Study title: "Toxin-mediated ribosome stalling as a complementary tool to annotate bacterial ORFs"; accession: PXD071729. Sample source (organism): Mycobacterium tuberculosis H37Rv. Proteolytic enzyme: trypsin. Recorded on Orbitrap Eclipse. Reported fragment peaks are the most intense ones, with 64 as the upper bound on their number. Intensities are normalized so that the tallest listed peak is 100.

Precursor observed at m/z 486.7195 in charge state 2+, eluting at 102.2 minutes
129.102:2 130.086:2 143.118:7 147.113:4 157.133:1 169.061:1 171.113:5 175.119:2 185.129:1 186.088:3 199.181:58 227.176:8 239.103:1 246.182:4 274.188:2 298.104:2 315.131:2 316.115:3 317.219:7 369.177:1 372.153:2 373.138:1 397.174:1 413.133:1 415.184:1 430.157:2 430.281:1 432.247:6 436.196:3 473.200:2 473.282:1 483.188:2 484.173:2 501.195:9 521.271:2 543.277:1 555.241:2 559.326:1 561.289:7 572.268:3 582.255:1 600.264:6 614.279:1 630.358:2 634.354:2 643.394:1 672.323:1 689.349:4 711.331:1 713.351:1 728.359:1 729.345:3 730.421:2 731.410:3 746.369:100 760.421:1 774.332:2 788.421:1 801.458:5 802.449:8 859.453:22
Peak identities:
147.113: y1 +K
572.268: y4 +FYD
774.332: y6 +DS
436.196: y7++ +P
129.102: y1-H2O
130.086: y1-NH3
555.241: y4-NH3
171.113: a2
Candidates, best first: {"TPDSFYDK": "90%"}
Modified residues: none; Monoisotopic mass: 971.4236 Da; Precursor error: +0.8 ppm; Backbone bonds with an ion: 4 of 7; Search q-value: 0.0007; Source protein: Inactive dihydropteroate synthase 2 (folP2, P9WNC9); Taxon: Mycobacterium tuberculosis; Residues the ladder does not order: D3-S4, F5-D7
Further peaks fit a co-eluting peptide: IIGQEDAVK (2+, m/z 486.77): b2 227.176, y2 246.182, y3 317.219, y4 432.247, y5 561.289, y6 689.349, y7 746.369, y8 859.453